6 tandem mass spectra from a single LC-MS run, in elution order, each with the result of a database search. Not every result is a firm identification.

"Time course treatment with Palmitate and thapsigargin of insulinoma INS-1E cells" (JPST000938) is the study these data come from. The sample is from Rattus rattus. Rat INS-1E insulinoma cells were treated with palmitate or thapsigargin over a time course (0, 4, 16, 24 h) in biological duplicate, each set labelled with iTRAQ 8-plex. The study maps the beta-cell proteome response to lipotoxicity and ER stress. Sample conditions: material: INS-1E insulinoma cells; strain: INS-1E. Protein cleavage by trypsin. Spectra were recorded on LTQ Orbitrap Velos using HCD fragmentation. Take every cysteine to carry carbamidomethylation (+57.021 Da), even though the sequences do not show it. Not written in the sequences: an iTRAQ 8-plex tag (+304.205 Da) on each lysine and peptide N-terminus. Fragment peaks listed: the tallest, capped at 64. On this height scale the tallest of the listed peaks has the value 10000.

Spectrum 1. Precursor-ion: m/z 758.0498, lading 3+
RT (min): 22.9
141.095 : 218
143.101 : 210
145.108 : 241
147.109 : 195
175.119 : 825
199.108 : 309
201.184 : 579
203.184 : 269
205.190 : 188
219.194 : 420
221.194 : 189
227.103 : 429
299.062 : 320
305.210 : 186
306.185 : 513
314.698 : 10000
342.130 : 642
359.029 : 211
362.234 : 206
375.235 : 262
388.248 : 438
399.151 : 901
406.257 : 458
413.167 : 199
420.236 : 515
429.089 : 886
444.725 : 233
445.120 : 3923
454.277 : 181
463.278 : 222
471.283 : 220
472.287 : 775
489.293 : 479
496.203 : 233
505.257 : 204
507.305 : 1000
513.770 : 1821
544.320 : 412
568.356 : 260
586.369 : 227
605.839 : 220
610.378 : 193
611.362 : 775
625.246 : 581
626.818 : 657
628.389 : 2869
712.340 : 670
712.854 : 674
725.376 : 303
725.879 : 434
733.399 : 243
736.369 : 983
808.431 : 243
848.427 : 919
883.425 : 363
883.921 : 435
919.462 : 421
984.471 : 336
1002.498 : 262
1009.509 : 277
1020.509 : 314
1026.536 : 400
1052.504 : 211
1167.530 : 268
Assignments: no ion series assigned
ID: unidentified

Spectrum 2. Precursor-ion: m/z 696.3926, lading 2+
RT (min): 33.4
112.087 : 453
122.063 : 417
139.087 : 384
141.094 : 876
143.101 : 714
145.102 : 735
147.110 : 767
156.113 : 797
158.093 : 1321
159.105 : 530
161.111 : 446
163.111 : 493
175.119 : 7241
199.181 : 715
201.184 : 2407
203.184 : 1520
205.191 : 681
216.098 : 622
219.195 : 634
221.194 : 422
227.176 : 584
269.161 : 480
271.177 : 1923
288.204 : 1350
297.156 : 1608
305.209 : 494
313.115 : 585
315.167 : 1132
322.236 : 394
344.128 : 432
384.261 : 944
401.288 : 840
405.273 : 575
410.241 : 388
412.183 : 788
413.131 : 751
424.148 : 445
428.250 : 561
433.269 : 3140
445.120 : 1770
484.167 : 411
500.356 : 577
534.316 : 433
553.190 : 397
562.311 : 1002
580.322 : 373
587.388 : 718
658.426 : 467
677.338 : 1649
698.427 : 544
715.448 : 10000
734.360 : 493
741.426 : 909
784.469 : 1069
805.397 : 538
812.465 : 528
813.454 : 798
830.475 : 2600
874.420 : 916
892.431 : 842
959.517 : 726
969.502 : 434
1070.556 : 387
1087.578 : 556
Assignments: y1 = 175.119, y9 = 959.517, b1 = 433.269, y1-NH3 = 158.093, a1 = 405.273, imm(R-NH3) = 112.087, whole tag = 305.209
ID: QQPAGRAGFR [60%] / EQGESRILR [20%]
More than one peptide fits the precursor and some of the fragments.

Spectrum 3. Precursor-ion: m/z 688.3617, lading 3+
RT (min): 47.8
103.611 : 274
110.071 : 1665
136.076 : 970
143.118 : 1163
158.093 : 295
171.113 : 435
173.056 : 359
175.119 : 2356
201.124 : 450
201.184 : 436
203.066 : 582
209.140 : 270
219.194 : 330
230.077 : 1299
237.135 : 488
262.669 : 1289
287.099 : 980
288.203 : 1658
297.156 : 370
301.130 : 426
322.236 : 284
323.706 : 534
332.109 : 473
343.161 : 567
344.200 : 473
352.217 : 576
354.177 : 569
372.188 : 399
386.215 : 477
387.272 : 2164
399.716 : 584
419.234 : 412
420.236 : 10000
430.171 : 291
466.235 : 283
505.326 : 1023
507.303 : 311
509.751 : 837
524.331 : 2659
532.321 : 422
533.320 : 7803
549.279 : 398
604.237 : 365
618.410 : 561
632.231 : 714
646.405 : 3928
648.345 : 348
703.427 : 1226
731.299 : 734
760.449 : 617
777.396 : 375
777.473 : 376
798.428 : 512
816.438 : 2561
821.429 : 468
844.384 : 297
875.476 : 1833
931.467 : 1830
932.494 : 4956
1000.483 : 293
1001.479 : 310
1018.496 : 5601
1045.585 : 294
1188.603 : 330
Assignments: no ion series assigned
ID: not identified

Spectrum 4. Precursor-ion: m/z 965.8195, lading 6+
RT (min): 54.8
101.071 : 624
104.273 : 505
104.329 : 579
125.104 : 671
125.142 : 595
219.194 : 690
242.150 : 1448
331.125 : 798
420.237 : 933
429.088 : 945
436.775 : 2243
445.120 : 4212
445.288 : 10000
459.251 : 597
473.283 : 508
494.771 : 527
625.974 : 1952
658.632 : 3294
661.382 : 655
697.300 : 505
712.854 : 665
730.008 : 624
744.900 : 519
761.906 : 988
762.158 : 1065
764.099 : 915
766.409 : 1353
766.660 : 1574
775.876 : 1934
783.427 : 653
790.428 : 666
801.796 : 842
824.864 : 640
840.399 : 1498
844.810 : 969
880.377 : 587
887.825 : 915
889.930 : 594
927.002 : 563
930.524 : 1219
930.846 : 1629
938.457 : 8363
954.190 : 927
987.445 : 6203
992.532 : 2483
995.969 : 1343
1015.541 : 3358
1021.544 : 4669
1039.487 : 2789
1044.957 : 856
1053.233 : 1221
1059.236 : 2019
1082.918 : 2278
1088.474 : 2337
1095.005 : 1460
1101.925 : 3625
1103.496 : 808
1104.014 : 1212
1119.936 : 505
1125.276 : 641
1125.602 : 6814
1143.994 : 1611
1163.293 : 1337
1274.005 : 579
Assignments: no ion series assigned
ID: no reliable match

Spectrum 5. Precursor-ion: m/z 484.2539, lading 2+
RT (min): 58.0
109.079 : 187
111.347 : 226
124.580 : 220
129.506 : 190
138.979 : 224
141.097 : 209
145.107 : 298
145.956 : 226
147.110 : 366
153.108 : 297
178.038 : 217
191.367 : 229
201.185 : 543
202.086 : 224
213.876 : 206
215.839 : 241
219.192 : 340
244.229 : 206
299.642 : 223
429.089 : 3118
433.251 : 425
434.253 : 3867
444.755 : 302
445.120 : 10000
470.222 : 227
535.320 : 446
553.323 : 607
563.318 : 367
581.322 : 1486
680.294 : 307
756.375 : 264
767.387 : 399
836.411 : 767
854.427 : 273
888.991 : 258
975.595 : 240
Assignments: no ion series assigned
ID: none found

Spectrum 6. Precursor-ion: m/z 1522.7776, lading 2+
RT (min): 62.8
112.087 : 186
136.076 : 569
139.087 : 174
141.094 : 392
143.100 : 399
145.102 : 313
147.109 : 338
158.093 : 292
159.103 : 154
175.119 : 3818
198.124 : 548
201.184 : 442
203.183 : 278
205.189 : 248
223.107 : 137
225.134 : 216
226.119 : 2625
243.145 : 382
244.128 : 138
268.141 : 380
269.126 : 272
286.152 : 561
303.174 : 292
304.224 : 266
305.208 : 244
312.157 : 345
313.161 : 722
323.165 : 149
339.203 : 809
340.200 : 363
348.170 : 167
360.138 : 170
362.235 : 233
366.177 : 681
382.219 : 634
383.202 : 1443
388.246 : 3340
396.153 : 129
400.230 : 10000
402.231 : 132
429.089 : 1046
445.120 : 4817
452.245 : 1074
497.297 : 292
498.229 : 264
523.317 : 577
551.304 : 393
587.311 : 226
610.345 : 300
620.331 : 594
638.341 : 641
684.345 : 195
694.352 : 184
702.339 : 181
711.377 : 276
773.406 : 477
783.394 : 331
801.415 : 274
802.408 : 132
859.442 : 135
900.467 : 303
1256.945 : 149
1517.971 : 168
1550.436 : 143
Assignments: no ion series assigned
ID: no peptide assigned